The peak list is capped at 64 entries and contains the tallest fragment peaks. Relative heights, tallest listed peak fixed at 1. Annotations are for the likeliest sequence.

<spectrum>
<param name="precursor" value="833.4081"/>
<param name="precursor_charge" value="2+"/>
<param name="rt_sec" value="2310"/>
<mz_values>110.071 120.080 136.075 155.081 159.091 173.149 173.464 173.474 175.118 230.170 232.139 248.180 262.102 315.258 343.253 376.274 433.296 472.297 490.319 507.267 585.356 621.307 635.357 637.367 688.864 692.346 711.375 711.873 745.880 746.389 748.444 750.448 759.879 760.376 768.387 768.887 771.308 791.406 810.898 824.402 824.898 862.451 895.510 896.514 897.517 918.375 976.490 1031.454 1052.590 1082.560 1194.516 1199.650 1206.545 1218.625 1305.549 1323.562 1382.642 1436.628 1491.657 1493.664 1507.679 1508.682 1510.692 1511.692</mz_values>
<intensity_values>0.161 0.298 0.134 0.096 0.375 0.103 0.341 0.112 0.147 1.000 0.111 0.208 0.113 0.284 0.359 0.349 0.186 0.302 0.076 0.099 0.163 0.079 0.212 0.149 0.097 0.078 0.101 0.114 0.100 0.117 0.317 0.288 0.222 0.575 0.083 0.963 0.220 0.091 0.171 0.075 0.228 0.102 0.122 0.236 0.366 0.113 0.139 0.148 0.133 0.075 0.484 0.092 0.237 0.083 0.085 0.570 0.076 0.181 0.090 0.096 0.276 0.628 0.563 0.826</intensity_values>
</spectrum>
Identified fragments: none
Matches: unassigned

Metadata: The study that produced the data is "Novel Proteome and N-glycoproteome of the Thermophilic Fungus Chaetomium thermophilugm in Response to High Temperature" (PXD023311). Sample source (organism): Thermochaetoides thermophila. Digestion was done with trypsin. Measured on Q Exactive Plus (HCD).